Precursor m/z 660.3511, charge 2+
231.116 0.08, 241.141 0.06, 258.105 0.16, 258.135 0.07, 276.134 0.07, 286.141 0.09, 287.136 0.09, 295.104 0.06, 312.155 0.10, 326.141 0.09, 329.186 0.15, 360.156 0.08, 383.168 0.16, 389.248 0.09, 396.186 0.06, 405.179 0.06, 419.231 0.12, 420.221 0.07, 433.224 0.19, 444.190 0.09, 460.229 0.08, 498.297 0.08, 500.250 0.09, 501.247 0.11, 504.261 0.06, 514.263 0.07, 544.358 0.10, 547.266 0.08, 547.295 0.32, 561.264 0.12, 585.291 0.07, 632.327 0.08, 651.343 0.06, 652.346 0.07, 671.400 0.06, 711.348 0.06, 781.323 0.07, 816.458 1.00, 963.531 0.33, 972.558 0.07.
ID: AGEVFGVIGASGAGK
ID confidence: 90%
Alternative assignments: none close
PTMs: none
Formula: C58H94N16O19
Backbone bonds with an ion: 5 of 14
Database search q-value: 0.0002
Taxon: Caulobacter vibrioides
Observed mass: 1318.688 Da
Fragment annotation: 816.458 y10; 963.531 y11; 258.105 b3; 561.264 b6; 419.231 y5; 286.141 int GEV; 287.136 int ASGA; 651.343 precursor-H2O^2+

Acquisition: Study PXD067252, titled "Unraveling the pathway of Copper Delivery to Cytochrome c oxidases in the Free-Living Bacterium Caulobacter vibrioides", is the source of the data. Sample organism: Caulobacter vibrioides NA1000. Conditions of this sample: strain: NA1000; material: whole cells. The sample was digested using trypsin. Data acquired on timsTOF Pro.